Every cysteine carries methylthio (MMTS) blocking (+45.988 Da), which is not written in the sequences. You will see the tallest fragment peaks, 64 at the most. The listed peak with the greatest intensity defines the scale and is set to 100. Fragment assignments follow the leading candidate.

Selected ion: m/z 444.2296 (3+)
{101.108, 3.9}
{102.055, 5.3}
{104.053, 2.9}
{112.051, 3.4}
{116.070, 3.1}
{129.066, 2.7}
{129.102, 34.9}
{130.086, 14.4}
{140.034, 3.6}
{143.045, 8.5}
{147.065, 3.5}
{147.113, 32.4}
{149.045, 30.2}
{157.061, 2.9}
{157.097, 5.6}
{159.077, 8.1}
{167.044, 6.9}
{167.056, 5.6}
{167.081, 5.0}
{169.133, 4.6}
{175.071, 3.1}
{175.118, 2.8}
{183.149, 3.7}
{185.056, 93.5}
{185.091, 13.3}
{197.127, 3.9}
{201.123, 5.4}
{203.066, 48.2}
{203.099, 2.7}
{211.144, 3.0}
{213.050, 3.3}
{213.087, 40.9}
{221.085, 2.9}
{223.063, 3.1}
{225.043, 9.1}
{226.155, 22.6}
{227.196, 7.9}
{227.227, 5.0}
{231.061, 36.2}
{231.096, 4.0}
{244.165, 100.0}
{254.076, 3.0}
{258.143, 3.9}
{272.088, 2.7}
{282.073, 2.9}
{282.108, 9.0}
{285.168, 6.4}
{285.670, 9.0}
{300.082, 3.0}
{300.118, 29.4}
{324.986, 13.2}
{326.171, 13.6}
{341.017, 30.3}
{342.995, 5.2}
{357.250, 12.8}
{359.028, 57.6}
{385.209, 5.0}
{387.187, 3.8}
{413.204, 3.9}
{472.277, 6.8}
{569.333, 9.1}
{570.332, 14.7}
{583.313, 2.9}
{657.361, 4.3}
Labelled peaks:
- 147.113: y1
- 203.099: y3 2+
- 226.155: b2
- 583.313: b5
- 129.102: y1-H2O
- 130.086: y1-NH3
- 258.143: y2-H2O
- 387.187: y3-H2O
- 101.108: a1
- 102.055: imm. E
What it could be:
#1 KPVEELTEEEK [strong]
Precursor mass error: +0.4 ppm
Share of listed intensity explained: 15%
Backbone bonds with an ion: 4 of 10
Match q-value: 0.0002
Residues the ladder does not order: K1-P2, V3-E5, L6-E8

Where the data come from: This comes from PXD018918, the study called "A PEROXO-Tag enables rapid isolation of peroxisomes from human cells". Source organism: Homo sapiens. Protein digestion was performed with trypsin. For these measurements the instrument was Q Exactive HF-X.